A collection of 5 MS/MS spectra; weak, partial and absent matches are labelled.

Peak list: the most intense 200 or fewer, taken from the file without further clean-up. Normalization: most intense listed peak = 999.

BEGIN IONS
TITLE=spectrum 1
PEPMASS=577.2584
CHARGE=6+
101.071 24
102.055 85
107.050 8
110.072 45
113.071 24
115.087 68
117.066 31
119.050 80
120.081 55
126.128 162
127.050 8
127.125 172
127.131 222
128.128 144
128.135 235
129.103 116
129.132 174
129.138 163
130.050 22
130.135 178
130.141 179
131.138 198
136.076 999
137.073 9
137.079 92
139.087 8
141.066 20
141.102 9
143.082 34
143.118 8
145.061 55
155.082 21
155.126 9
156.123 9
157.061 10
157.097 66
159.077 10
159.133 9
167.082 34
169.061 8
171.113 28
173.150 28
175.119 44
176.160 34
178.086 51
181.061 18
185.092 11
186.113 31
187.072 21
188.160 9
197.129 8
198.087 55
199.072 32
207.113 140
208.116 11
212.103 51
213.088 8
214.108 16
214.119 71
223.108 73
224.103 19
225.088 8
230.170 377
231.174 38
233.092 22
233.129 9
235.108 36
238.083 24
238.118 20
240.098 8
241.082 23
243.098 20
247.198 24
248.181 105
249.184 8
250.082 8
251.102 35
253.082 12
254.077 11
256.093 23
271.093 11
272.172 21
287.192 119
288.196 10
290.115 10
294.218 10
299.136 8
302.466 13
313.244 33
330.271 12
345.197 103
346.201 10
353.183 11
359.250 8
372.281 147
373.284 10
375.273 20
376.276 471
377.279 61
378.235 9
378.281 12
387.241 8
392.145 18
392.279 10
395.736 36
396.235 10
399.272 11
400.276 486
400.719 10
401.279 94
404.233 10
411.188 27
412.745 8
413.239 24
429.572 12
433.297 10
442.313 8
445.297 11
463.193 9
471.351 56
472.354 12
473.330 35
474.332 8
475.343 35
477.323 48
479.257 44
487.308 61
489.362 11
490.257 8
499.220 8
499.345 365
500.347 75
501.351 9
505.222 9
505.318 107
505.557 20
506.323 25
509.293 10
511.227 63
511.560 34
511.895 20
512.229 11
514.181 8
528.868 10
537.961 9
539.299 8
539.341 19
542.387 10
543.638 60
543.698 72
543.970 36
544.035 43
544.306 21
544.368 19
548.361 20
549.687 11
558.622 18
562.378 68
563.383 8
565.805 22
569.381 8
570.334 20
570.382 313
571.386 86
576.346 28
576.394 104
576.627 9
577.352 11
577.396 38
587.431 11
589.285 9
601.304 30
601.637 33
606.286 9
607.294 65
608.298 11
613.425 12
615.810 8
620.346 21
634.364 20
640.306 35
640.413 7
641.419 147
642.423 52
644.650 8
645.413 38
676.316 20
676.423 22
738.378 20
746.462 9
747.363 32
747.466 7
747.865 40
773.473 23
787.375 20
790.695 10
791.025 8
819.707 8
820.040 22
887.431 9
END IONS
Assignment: no peptide assigned

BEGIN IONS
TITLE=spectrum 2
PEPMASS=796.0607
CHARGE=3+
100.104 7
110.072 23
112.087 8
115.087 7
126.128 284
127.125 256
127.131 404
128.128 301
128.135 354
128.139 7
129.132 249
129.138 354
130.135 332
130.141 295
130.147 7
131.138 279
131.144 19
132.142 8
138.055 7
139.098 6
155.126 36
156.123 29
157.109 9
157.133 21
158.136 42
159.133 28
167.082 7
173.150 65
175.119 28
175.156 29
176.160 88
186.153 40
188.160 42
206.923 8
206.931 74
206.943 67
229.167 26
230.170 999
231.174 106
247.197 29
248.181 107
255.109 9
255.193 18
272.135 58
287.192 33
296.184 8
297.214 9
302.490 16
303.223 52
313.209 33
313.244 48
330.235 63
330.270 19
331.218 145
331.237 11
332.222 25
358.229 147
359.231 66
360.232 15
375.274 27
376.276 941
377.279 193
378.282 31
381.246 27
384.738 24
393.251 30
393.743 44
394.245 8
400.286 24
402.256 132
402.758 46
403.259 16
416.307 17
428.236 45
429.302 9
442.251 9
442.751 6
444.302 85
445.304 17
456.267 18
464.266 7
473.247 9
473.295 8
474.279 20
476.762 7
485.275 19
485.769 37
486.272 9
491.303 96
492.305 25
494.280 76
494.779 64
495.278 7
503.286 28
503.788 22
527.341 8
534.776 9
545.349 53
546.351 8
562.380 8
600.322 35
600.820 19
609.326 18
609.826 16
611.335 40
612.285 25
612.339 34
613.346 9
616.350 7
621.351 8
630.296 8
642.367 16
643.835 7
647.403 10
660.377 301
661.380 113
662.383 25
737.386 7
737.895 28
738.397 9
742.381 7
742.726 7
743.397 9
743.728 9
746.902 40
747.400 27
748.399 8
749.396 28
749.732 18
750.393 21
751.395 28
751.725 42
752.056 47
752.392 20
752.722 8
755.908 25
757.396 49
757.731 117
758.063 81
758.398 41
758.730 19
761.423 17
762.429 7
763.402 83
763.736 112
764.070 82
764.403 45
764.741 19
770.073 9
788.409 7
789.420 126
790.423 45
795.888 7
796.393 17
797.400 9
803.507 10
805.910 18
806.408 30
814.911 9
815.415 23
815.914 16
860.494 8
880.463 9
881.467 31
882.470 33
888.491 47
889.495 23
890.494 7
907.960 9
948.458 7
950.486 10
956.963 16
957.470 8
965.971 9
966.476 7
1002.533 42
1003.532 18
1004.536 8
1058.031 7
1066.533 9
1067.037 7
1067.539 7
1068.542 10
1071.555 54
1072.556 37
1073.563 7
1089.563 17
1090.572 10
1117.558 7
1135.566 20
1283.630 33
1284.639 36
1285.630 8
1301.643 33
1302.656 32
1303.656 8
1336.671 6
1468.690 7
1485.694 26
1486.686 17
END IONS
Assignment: (tmt)-TLTDEVNSPDS(ph)DRRDK(tmt), probability 0.80; (tmt)-TLTDEVNS(ph)PDSDRRDK(tmt), probability 0.15
Annotation (top candidate): 112.09 is imm(R-NH3), 126.13 is reporter ion, 127.13 is reporter ion, 127.13 is reporter ion, 128.13 is reporter ion, 128.14 is reporter ion, 128.14 is reporter ion, 129.13 is reporter ion, 129.14 is reporter ion, 130.14 is reporter ion, 130.14 is reporter ion, 130.15 is reporter ion, 131.14 is reporter ion, 131.14 is reporter ion, 132.14 is reporter ion isotope, 230.17 is intact tag, 231.17 is intact tag isotope, 272.14 is internal-DR, 303.22 is a1, 313.21 is internal-RR, 331.22 is b1, 332.22 is b1 isotope, 376.28 is y1, 377.28 is y1 isotope, 378.28 is y1 2nd isotope, 393.25 is y4-H2O²⁺, 393.74 is y4-NH3²⁺, 394.25 is y4-NH3²⁺ isotope, 402.26 is y4²⁺, 402.76 is y4²⁺ isotope, 403.26 is y4²⁺ 2nd isotope, 416.31 is a2, 428.24 is internal-DRR, 444.30 is b2, 445.30 is b2 isotope, 473.30 is y2-H2O, 474.28 is y2-NH3, 491.30 is y2, 492.31 is y2 isotope, 494.28 is y6-H3PO4²⁺, 494.78 is y6-H3PO4²⁺ isotope, 495.28 is y6-H3PO4²⁺ 2nd isotope, 527.34 is b3-H2O, 545.35 is b3, 546.35 is b3 isotope, 600.32 is y8-H3PO4²⁺, 600.82 is y8-H3PO4²⁺ isotope, 642.37 is b4-H2O, 643.84 is y9-H3PO4²⁺, 647.40 is y3, 660.38 is b4, 661.38 is b4 isotope, 662.38 is b4 2nd isotope, 761.42 is a5, 762.43 is a5 isotope, 763.40 is p-H3PO4³⁺, 763.74 is p-H3PO4³⁺ isotope, 764.07 is p-H3PO4³⁺ 2nd isotope, 764.40 is p-H3PO4³⁺ 3rd isotope, 789.42 is b5, 790.42 is b5 isotope, 803.51 is y4, 814.91 is y12-H3PO4²⁺, 860.49 is a6, 888.49 is b6, 889.50 is b6 isotope, 890.49 is b6 2nd isotope, 956.96 is b15-H3PO4²⁺, 957.47 is b15-H3PO4²⁺ isotope, 1002.53 is b7, 1003.53 is b7 isotope, 1004.54 is b7 2nd isotope, 1071.56 is b8-H2O, 1072.56 is b8-H2O isotope, 1073.56 is b8-H2O 2nd isotope, 1089.56 is b8, 1090.57 is b8 isotope, 1283.63 is b10-H2O, 1284.64 is b10-H2O isotope, 1285.63 is b10-H2O 2nd isotope, 1301.64 is b10, 1302.66 is b10 isotope, 1303.66 is b10 2nd isotope, 1485.69 is b12-H3PO4, 1486.69 is b12-H3PO4 isotope

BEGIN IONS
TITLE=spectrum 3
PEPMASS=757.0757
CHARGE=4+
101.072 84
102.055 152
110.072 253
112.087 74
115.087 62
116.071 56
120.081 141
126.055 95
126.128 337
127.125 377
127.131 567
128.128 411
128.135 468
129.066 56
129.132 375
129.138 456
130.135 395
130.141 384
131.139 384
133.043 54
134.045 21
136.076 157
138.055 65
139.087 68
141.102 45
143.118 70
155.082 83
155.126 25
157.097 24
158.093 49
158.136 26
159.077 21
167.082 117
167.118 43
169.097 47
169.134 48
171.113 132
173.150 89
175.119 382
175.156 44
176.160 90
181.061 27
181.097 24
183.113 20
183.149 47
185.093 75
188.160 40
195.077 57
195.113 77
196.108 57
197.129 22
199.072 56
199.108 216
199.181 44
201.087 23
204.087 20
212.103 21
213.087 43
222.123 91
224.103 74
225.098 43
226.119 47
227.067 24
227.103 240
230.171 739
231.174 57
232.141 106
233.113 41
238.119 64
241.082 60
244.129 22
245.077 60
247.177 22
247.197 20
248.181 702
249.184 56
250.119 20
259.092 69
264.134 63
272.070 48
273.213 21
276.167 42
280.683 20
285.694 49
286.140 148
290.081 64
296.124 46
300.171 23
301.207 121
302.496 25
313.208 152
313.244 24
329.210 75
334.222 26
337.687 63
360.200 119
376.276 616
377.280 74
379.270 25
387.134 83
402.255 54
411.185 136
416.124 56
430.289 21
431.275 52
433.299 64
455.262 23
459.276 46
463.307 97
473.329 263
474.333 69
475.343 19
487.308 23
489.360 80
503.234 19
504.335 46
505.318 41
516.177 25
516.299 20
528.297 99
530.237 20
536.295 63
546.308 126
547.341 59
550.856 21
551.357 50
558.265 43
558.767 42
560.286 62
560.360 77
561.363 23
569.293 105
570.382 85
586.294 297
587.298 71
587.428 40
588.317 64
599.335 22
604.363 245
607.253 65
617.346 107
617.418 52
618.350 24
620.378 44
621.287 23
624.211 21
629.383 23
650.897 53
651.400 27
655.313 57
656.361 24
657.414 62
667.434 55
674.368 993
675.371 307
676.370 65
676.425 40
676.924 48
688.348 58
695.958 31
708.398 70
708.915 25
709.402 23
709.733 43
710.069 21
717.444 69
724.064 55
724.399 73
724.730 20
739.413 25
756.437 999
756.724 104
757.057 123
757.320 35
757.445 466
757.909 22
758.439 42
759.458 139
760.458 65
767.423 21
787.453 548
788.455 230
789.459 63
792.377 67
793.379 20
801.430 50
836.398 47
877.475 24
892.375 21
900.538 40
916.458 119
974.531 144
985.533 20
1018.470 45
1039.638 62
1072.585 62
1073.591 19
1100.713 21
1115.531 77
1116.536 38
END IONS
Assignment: unknown

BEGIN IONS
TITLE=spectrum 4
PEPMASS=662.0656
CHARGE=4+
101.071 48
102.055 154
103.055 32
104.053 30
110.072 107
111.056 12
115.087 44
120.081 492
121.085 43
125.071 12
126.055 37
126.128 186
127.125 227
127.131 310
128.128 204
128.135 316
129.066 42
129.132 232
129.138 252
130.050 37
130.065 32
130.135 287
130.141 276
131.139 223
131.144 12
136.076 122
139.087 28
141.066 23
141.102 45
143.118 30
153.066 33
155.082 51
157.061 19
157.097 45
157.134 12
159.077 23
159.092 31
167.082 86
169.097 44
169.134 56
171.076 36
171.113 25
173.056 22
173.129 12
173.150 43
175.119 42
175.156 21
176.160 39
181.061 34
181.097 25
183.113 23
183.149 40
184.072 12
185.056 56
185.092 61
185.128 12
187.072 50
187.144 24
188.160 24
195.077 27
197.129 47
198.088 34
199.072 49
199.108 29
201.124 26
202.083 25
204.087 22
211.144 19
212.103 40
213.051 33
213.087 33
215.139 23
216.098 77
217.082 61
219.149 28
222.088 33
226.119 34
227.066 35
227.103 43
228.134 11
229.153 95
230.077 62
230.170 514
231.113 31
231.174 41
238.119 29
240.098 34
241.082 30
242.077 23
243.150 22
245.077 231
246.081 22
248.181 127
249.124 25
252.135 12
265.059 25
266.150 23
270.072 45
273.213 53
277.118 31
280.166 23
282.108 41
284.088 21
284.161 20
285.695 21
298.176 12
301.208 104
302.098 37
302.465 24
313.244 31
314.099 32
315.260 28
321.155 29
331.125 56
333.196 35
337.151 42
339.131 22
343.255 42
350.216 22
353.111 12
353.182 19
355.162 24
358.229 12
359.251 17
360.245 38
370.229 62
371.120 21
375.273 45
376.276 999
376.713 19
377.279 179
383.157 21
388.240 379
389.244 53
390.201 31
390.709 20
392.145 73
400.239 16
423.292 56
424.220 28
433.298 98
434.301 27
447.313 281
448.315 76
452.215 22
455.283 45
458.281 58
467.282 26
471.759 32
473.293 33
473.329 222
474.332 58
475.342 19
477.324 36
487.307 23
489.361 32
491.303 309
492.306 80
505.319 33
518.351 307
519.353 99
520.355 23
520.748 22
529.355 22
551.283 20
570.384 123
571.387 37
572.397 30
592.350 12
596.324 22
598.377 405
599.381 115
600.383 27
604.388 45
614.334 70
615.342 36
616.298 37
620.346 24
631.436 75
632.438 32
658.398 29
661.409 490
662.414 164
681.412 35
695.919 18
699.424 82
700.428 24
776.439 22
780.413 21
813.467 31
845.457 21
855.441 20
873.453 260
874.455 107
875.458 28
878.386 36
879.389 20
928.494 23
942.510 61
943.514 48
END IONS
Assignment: unidentified

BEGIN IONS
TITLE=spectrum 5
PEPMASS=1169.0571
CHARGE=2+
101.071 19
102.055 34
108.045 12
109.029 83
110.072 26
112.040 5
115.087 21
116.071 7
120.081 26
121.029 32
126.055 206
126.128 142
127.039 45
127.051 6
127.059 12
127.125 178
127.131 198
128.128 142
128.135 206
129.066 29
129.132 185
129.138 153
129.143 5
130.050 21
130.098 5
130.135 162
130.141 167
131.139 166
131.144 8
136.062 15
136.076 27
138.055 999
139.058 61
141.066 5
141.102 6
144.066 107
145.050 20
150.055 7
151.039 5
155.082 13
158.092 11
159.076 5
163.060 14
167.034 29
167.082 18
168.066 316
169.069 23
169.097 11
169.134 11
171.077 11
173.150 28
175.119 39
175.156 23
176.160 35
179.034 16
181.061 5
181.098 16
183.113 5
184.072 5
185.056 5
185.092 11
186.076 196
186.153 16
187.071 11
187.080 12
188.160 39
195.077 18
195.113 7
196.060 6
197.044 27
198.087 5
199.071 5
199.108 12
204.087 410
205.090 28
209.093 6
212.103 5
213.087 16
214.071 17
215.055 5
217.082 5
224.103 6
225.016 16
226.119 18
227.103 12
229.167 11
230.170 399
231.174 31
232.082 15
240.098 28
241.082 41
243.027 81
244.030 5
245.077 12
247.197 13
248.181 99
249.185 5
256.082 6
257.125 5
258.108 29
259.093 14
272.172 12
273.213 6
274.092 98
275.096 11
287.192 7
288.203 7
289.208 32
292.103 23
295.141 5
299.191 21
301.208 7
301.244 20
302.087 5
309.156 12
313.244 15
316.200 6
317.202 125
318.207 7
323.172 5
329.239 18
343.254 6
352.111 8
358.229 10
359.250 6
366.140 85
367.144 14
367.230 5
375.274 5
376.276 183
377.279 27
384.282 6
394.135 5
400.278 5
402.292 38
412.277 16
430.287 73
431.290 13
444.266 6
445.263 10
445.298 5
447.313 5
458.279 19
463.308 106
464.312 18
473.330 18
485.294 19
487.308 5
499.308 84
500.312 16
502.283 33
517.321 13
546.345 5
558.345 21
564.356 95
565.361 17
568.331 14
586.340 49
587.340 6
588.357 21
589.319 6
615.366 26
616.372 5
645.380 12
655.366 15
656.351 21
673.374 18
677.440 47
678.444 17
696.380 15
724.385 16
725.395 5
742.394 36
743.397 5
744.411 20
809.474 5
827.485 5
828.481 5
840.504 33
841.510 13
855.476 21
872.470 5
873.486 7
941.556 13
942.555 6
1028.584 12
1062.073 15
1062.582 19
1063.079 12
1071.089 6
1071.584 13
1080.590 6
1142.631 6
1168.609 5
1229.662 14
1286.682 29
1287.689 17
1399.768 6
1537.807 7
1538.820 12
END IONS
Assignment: (tmt)-SLSS(ph)SS(ph)IGSNSTYLTSK(tmt), probability 0.60; (tmt)-SLSSS(ph)S(ph)IGSNSTYLTSK(tmt), probability 0.20; (tmt)-SLS(ph)SSS(ph)IGSNSTYLTSK(tmt), probability 0.10; (tmt)-SLSS(ph)S(ph)SIGSNSTYLTSK(tmt), probability 0.05
Annotation (top candidate): 126.13 is reporter ion, 127.13 is reporter ion, 127.13 is reporter ion, 128.13 is reporter ion, 128.14 is reporter ion, 129.13 is reporter ion, 129.14 is reporter ion, 129.14 is reporter ion, 130.14 is reporter ion, 130.14 is reporter ion, 131.14 is reporter ion, 131.14 is reporter ion, 136.08 is imm(Y), 230.17 is intact tag, 231.17 is intact tag isotope, 289.21 is a1, 317.20 is b1, 318.21 is b1 isotope, 359.25 is y1-NH3, 376.28 is y1, 377.28 is y1 isotope, 402.29 is a2, 412.28 is b2-H2O, 430.29 is b2, 431.29 is b2 isotope, 445.30 is y2-H2O, 463.31 is y2, 464.31 is y2 isotope, 499.31 is b3-H2O, 500.31 is b3-H2O isotope, 517.32 is b3, 546.35 is y3-H2O, 564.36 is y3, 565.36 is y3 isotope, 586.34 is b4-H3PO4, 587.34 is b4-H3PO4 isotope, 673.37 is b5-H3PO4, 677.44 is y4, 678.44 is y4 isotope, 840.50 is y5, 841.51 is y5 isotope, 941.56 is y6, 942.56 is y6 isotope, 1028.58 is y7, 1142.63 is y8, 1229.66 is y9, 1286.68 is y10, 1287.69 is y10 isotope, 1399.77 is y11

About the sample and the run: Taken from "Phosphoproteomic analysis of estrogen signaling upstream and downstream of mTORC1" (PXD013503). Sample species: Homo sapiens. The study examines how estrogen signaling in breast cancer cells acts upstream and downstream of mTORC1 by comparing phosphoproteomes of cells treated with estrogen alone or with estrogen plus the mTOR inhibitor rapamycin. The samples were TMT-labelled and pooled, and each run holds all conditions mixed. Acquisition instrument: Q Exactive.